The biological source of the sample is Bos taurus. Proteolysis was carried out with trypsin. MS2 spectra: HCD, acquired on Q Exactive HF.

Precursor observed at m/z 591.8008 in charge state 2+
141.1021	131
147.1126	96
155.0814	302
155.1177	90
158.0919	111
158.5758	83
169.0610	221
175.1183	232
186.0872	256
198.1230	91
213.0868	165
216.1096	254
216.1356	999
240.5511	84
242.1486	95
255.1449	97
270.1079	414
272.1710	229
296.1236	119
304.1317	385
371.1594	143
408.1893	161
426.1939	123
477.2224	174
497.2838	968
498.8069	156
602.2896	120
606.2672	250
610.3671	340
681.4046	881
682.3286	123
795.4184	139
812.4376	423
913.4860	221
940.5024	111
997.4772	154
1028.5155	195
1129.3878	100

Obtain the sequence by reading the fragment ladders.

With m/z 591.8008 and charge 2+, the precursor has a neutral mass of 1181.587 Da.

We read the y series from the C-terminus, starting from water plus a proton (19.018):
y1 175.1183: +156.1005 = R
y2 272.1710: +97.0527 = P
y4 497.2838: +225.1128 = perhaps P + Q (order unknown)
y5 610.3671: +113.0833 = L/I
y6 681.4046: +71.0375 = A
y7 812.4376: +131.0330 = M
y8 913.4860: +101.0484 = T
y9 1028.5155: +115.0295 = D
Last y ion to MH+: 154.08 = perhaps G + P (order unknown)

The b ions, taken from the N-terminus, build up from a proton (1.007):
b2 155.0814: +154.0741 = perhaps G + P (order unknown)
b3 270.1079: +115.0265 = D
b4 371.1594: +101.0515 = T

So far the sequence reads [gap 154.0741]DTMAL[gap 225.1128]PR, with masses in place of the unread parts. L = Leu or Ile.

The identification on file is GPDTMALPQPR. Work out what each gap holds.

- GP: calculated 154.074, observed 154.0741
- PQ: calculated 225.111, observed 225.1128
Total: 1181.586 Da calculated, 1181.587 Da from the precursor.

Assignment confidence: very high, 99%
Matched peaks: 175.1183 y1, 272.1710 y2, 497.2838 y4, 610.3671 y5, 681.4046 y6, 812.4376 y7, 913.4860 y8, 1028.5155 y9, 155.0814 b2, 270.1079 b3, 371.1594 b4, 158.0919 y1-NH3, 255.1449 y2-NH3, 795.4184 y7-NH3, 213.0868 int. PD, 304.1317 int. TMA